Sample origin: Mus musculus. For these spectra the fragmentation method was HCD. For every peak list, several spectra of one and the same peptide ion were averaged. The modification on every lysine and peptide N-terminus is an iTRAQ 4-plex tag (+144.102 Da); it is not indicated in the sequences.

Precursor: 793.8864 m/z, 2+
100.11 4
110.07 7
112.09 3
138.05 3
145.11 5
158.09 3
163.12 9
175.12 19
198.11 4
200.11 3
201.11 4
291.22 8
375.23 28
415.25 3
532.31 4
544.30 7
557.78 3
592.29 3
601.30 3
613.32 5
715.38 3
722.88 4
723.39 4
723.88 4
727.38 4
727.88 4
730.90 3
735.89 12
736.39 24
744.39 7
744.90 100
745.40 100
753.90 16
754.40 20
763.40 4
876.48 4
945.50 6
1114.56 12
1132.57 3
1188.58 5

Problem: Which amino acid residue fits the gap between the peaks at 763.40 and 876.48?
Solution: Spacing 113.08 -> leucine or isoleucine (L/I), residue mass 113.08.

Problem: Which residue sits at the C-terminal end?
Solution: Arginine (R).

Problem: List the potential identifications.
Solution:
  RNES[+79.9663]LTATDSLR (strong)

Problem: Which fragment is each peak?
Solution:
m/z 112.09: imm(R-NH3)
m/z 145.11: whole tag
m/z 158.09: y1-NH3
m/z 175.12: y1
m/z 375.23: y3
m/z 415.25: b2
m/z 544.30: b3
m/z 557.78: b9-H3PO4++
m/z 601.30: b10-H3PO4++
m/z 613.32: b4-H3PO4
m/z 744.90: p-H3PO4++
m/z 745.40: p-H3PO4++ isotope
m/z 763.40: y7
m/z 876.48: y8
m/z 945.50: y9-H3PO4
m/z 1114.56: b9-H3PO4
m/z 1188.58: y11-H3PO4